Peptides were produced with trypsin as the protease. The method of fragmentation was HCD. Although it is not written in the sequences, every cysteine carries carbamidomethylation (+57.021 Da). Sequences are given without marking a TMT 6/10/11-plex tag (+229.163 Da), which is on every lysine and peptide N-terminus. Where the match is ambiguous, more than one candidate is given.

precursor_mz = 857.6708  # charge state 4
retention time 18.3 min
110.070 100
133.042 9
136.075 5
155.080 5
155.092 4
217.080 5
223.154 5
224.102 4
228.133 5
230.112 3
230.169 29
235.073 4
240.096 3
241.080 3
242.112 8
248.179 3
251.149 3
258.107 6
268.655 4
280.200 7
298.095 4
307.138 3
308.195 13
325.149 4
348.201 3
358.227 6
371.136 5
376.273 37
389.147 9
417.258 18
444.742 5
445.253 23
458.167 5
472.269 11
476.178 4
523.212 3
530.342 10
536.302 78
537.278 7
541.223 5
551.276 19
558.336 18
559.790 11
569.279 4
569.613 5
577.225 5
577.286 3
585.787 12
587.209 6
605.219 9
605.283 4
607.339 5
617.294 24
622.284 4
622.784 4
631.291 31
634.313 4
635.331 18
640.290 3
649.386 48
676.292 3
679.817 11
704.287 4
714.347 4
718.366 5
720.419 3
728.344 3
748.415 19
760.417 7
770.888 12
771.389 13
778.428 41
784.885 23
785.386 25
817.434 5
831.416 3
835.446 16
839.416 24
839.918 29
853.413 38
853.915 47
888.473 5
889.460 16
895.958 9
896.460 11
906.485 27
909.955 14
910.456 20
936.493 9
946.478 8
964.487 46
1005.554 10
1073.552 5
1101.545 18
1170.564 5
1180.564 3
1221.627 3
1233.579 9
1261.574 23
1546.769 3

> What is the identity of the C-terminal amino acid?
That is lysine (K).

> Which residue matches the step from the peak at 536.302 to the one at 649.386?
That is a gap of 113.084, so it matches leucine or isoleucine (L/I) (residue mass 113.084).

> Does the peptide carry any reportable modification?
Yes, it carries oxidation on M17.

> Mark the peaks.
376.273 y1 +K; 536.302 y2 +C; 268.655 y2++; 649.386 y3 +L; 778.428 y4 +E; 906.485 y5 +Q; 1005.554 y6 +V; 1221.627 y8 +SE; 358.227 b1 +Q; 472.269 b2 +N; 635.331 b3 +Y; 748.415 b4 +L; 835.446 b5 +S; 964.487 b6 +E; 1101.545 b7 +H; 551.276 b7++; 1261.574 b8 +C; 631.291 b8++; 679.817 b9++ +P; 728.344 b10++ +P; 784.885 b11++ +L; 853.413 b12++ +H; 569.279 b12+++; 909.955 b13++ +I; 760.417 y4-H2O; 888.473 y5-H2O; 889.460 y5-NH3; 444.742 y5-H2O++; 817.434 b5-H2O; 946.478 b6-H2O; 622.284 b8-H2O++; 622.784 b8-NH3++; 607.339 a3; 720.419 a4; 936.493 a6; 1073.552 a7; 1233.579 a8; 155.080 internal PG; 217.080 internal SE; 223.154 internal LH-CO; 224.102 internal PGS-H2O; 228.133 internal VQ; 230.112 internal QE-CO; 235.073 internal SM(ox); 240.096 internal QE-H2O; 242.112 internal PGS; 251.149 internal LH; 258.107 internal QE; 298.095 internal HC; 308.195 internal PPL; 348.201 internal PLH; 389.147 internal PGSM(ox); 445.253 internal PPLH; 476.178 internal PGSM(ox)S; 558.336 internal PPLHI; 605.219 internal PGSM(ox)SE; 110.070 imm H; 133.042 imm C(cam); 136.075 imm Y; 230.169 whole tag; 569.613 b12+++ iso1; 785.386 b11++ iso1; 853.915 b12++ iso1; 910.456 b13++ iso1

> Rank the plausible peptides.
#1 QNYLSEHCPPLHIPGSM(ox)SEVQELCK (fairly high)

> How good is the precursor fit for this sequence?
The calculated value is m/z 857.6767, and the resulting error is -6.9 ppm.

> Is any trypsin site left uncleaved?
Missed sites: 0.

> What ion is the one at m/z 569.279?
Ion: b12+++. m/z: 569.279. Corresponds to the first 12 residues (QNYLSEHCPPLH), charge 3+.

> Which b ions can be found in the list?
b1, b2, b3, b4, b5, b6, b7, b8, b9, b10, b11, b12 and b13.